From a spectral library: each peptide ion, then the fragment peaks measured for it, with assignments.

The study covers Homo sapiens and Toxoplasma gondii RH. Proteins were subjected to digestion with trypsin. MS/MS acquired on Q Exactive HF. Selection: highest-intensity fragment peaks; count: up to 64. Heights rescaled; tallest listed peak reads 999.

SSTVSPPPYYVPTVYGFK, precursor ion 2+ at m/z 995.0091
120.081 18 "Imm-F"
129.103 21 "y1-H2O"
136.076 23 "Imm-Y"
147.114 18 "y1"
157.098 12 "internal-SP-CO"
173.129 16 "internal-TV-CO"
175.120 19
185.093 14 "internal-SP"
195.114 13 "internal-PP"
201.124 19 "internal-TV"
211.145 13
226.118 20
227.103 13
233.129 15 "internal-PY-CO"
240.099 23
246.128 16
258.109 55 "b3-H2O"
258.144 14
261.124 27 "internal-PY"
270.146 23 "internal-STV-H2O"
274.125 18
288.156 18 "internal-STV"
298.155 41
311.171 15
326.175 13
327.128 17
329.183 17
351.207 23 "y3"
387.136 14
403.165 44
408.188 15
424.188 61 "internal-PYY"
426.200 23
444.211 31 "b5-H2O"
455.227 28 "internal-PPPY"
514.268 111 "y4"
521.241 62 "internal-PPYY"
523.261 34
590.310 29
592.315 46
612.319 53
618.293 57 "internal-PPPYY"
620.306 193 "internal-PPYYV"
648.370 59
667.349 53 "y11²⁺"
687.329 36
689.372 56
715.876 650 "y12²⁺"
717.362 170 "internal-PPPYYV"
764.401 232 "y13²⁺"
776.405 59
811.438 905 "y7"
822.400 47
871.401 65
910.500 216 "y8"
917.483 79
942.483 87 "y17-H2O²⁺"
1014.526 76
1041.495 74
1073.566 278 "y9"
1236.638 164 "y10"
1333.675 858 "y11"
1430.735 999 "y12"
1527.779 948 "y13"
How sure: 99%

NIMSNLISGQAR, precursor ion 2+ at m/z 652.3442
120.081 31
129.103 22
136.076 27
171.113 20
175.119 52 "y1"
183.150 25
200.140 95 "a2"
228.135 42 "b2"
280.166 19
412.220 27
431.236 23 "y4"
493.209 22
518.270 171 "y5"
525.304 19
531.288 22
536.268 36
560.313 23
568.346 49
578.325 29
584.351 25
591.270 18
601.295 23
613.342 29 "y6-H2O"
618.326 39
627.352 24
629.800 38
631.354 226 "y6"
635.354 299
656.310 33 "b6-NH3"
661.326 49
677.399 23
680.333 31
689.335 48
697.441 40
731.371 24
743.284 70
744.440 103 "y7"
748.432 47
767.396 35
786.263 19
788.430 90
790.354 59
793.429 27
802.409 75
815.382 35
841.454 26 "y8-NH3"
844.459 72
848.362 42
858.483 148 "y8"
862.481 343
869.462 40
872.426 60
889.476 178
904.452 80
907.581 32
916.499 47
928.489 37 "y9-NH3"
945.512 579 "y9"
961.551 279
1018.470 135
1058.533 153 "b10"
1062.598 211
1072.566 65
1076.552 999 "y10"
How sure: 99%